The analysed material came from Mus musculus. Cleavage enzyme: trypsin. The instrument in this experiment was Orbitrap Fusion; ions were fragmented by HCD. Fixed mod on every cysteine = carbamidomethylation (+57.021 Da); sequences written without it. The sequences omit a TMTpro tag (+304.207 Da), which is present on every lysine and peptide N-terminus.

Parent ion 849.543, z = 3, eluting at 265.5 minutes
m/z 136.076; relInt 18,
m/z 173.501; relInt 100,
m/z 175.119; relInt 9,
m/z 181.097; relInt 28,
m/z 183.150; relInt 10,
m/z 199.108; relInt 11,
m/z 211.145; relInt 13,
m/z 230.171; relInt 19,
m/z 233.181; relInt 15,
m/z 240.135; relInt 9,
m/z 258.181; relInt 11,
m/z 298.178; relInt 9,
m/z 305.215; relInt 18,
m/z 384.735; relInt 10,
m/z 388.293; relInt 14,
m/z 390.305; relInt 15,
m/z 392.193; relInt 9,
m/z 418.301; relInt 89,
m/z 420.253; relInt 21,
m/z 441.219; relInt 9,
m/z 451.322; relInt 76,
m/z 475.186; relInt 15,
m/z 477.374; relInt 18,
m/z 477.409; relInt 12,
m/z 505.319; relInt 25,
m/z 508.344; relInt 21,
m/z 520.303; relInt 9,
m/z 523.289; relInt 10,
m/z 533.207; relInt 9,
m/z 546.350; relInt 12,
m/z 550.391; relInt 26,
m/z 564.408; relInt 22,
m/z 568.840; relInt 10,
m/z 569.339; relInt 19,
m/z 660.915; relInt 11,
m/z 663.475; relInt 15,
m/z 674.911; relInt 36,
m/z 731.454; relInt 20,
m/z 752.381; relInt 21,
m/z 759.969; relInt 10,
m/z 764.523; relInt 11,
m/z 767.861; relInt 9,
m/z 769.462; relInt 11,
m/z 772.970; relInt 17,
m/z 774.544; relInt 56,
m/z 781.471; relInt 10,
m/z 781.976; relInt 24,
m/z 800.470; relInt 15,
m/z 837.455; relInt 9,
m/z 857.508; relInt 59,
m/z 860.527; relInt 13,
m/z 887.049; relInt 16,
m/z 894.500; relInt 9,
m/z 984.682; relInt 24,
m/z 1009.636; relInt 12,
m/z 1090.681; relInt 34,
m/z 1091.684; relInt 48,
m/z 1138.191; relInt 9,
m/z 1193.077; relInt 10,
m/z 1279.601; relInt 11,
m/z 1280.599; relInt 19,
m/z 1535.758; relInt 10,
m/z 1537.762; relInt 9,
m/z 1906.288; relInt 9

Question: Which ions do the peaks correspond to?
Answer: 451.322 y1+, 564.408 y2+, 774.544 y4+, 984.682 y6+, 520.303 b2+, 1009.636 b4+, 505.319 b4++, 674.911 b7++, 731.454 b8++, 781.976 b9++, 887.049 b11++, 772.970 b9-H2O++, 305.215 tag ion

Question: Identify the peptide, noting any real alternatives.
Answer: SQGKPIELTPLPLLK
Assignment confidence: 99%
Another precursor seems to contribute: IPPSSAPTVLSVPAGTTIVK/3 at m/z 848.52, with 550.391 y2+, 663.475 y3+, 764.523 y4+, 857.508 b6+, 1090.681 y8+